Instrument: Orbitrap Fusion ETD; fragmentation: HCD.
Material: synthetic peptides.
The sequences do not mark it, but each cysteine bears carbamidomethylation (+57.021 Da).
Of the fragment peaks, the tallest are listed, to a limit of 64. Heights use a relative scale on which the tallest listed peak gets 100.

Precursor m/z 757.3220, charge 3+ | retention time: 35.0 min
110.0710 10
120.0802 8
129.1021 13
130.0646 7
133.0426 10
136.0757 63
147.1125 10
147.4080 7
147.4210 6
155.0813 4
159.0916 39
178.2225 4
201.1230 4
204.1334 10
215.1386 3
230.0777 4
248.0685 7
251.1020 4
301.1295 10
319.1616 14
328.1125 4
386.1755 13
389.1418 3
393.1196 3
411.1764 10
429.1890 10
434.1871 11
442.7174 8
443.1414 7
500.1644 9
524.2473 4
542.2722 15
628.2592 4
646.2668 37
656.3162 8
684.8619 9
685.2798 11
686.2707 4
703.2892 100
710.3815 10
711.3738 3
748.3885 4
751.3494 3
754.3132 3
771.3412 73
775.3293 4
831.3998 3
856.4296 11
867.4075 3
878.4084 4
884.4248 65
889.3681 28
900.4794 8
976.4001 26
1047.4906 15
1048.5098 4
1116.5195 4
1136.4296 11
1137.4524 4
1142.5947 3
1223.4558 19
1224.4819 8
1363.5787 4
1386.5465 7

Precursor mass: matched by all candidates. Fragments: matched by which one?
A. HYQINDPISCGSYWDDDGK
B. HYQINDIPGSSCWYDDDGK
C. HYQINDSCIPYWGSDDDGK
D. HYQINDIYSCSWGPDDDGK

Choice D, HYQINDIYSCSWGPDDDGK.

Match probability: 99%
Peak assignments:
y7	703.2892
b6	771.3412
b7	884.4248
Y immonium	136.0757
W immonium	159.0916
y6	646.2668
y8	889.3681
y9	976.4001
y11	1223.4558
b8	1047.4906
b4	542.2722
y3	319.1616
b6^2+	386.1755
y1-18	129.1021
y7-18	685.2798
y4	434.1871
y10	1136.4296
a7	856.4296
H immonium	110.0710
y2	204.1334
b3	429.1890
b2	301.1295
y1	147.1125
C(cam) immonium	133.0426
b3-18	411.1764
int PDDDG	500.1644
b5	656.3162
b7^2+	442.7174
int PDDD	443.1414
int SC	248.0685
b11-18	1363.5787
int GP	155.0813
int PDD	328.1125
b8 M+1	1048.5098
b8^2+	524.2473
y6-18	628.2592
int YS	251.1020
b12-18^2+	775.3293
int ND	230.0777
b9-18	1116.5195
y7-17	686.2707
b7-17	867.4075
b6-17	754.3132